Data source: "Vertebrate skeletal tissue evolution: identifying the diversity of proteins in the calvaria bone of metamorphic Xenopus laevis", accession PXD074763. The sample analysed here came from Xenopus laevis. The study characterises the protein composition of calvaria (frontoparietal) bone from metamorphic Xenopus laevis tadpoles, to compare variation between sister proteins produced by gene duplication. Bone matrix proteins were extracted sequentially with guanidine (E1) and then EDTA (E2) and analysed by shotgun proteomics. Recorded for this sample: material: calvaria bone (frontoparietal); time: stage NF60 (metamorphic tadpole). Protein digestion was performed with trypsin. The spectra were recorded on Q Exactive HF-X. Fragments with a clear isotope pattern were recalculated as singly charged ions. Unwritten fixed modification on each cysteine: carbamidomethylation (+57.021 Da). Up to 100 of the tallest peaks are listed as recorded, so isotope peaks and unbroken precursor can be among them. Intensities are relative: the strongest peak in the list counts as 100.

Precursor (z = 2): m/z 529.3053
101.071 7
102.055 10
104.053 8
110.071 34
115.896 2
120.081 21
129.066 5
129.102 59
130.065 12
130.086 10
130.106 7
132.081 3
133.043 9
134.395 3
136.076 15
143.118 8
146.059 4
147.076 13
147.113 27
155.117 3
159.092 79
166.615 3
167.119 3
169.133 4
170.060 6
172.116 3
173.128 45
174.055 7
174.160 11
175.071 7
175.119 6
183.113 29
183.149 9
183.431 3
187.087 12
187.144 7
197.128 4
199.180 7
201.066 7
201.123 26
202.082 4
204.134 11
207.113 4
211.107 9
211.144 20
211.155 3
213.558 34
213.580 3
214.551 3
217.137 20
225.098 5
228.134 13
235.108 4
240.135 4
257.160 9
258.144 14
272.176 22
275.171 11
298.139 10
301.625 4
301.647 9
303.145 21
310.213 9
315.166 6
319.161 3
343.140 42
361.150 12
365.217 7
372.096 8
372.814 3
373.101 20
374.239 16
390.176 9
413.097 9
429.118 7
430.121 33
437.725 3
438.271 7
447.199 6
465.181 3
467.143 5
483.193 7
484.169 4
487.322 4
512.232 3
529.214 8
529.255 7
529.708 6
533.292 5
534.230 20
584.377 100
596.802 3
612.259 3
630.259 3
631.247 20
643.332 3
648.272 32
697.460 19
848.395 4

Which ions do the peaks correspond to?
147.113  y1
275.171  y2
374.239  y3
487.322  y4
584.377  y5
697.460  y6
175.071  b2
361.150  b3
129.102  y1-H2O
130.086  y1-NH3
257.160  y2-H2O
258.144  y2-NH3
343.140  b3-H2O
147.076  a2
310.213  internal-PLV
438.271  internal-PLVQ
101.071  imm Q
159.092  imm W
130.106  y1-H2O M+1

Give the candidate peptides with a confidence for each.
SSWIPLVQK [very high, 99%]

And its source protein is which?
Secreted frizzled-related protein 2 (sfrp2.S, Q7ZXM6), residues 80 to 88; it is shared, with other genes numbering 2.

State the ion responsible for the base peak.
That peak, m/z 584.377, is y5: the last 5 residues (PLVQK), charge 1+.